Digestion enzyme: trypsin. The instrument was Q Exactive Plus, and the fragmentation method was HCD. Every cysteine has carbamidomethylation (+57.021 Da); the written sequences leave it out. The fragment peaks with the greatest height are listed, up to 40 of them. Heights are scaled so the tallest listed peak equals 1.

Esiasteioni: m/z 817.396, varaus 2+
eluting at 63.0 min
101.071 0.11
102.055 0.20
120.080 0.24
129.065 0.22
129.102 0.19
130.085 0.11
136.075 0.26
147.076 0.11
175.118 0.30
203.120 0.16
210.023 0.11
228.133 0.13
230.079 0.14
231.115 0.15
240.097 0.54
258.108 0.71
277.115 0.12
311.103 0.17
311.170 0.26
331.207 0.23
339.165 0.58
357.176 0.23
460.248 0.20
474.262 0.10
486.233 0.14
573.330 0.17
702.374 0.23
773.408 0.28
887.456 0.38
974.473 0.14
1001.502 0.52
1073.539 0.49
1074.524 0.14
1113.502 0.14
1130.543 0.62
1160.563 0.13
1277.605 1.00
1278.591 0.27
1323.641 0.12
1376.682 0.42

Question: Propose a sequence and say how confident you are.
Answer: EQVFENNAEIEGVR [very strong, 99%]

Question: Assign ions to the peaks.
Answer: y11 = 1277.61, b2 = 258.11, y10 = 1130.54, b3-H2O = 339.17, b2-H2O = 240.10, y9 = 1001.50, y12 = 1376.68, y8 = 887.46, y1 = 175.12, y7 = 773.41, imm F = 120.08, y6 = 702.37, b3 = 357.18, y3 = 331.21, a1 = 102.06, y4 = 460.25, y5 = 573.33, y10-NH3 = 1113.50, b4-H2O = 486.23, QV internal = 228.13, FE internal = 277.12, imm Q = 101.07

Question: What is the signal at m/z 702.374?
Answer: m/z 702.374 corresponds to y6, i.e. the last 6 residues (EIEGVR), charge 1+.

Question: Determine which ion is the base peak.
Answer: Peak at m/z 1277.605, assigned y11: the last 11 residues (FENNAEIEGVR), charge 1+.